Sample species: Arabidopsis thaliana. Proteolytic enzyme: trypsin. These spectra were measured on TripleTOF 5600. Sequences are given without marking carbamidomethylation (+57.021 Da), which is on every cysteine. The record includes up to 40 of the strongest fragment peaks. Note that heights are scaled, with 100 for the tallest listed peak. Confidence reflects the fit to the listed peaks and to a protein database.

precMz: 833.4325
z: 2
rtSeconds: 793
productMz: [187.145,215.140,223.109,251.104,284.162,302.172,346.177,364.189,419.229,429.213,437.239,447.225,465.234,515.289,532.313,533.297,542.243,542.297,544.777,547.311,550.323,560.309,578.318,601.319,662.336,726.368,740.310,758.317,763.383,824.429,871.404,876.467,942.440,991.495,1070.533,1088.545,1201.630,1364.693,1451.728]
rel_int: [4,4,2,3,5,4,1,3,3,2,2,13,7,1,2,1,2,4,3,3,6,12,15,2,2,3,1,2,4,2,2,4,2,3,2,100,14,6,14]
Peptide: TLSYLPDLTDSELAK
Probability correct: 99%
Modified residues: none; Molecular formula: C74H120N16O27; Calculated mass: 1664.8509 Da; Mass error: -0.3 ppm; Intensity explained: 92%; Bond coverage: 9 of 14; Cleavage: one end was not made by the enzyme
Interpreted peaks: a2 187.145; b2 215.140; internal SY-CO 223.109; internal SY 251.104; b3-H2O 284.162; b3 302.172; internal LSY-H2O 346.177; internal LSY 364.189; a4 437.239; b4-H2O 447.225; b4 465.234; internal PDLTD 542.243; y10^2 544.777; y5 547.311; a5 550.323; b5-H2O 560.309; b5 578.318; y11^2 601.319; y6 662.336; y13^2 726.368; y7 763.383; precursor-H2O^2 824.429; y8 876.467; y9 991.495; y10-H2O 1070.533; y10 1088.545; y11 1201.630; y12 1364.693; y13 1451.728